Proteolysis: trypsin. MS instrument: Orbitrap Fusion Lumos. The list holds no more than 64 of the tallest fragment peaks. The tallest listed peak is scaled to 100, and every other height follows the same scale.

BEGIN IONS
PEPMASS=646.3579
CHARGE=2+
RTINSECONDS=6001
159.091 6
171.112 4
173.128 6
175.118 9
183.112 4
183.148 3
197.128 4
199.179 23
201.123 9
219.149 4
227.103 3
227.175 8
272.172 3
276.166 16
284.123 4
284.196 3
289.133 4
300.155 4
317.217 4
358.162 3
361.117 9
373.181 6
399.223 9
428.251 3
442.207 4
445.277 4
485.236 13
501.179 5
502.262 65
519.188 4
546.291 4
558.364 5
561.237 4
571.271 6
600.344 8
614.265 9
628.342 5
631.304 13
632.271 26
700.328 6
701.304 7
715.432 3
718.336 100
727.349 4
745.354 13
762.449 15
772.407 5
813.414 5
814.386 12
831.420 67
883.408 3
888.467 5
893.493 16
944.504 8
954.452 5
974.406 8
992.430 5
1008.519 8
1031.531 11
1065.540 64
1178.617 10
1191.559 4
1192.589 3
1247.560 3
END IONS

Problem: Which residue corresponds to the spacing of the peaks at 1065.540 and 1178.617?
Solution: The residue mass of leucine or isoleucine (L/I) is 113.084, which matches the gap of 113.077.

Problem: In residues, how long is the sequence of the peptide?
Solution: Residues: 12.

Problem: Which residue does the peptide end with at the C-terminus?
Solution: Lysine, i.e. K.

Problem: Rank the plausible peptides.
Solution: {"LLGDMGFLQGLK": "99%"}

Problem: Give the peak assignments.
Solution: a2 = 199.179 | b2 = 227.175 | b3 = 284.196 | y3 = 317.217 | internal GDMG = 361.117 | b4 = 399.223 | y4-NH3 = 428.251 | y4 = 445.277 | y5 = 558.364 | y7 = 762.449 | y8 = 893.493 | y9 = 1008.519 | y10 = 1065.540 | y11 = 1178.617
Likely co-fragmented peptide: LSAC[Carbamidomethyl]EALC[Carbamidomethyl]SLLSEPETR/3 at m/z 645.98, with y1 = 175.118 | b2 = 201.123 | y2 = 276.166 | y4 = 502.262 | b5 = 561.237 | y5 = 631.304 | b6 = 632.271 | y6 = 718.336 | b7 = 745.354 | y7 = 831.420 | y8 = 944.504 | y9 = 1031.531 | y10 = 1191.559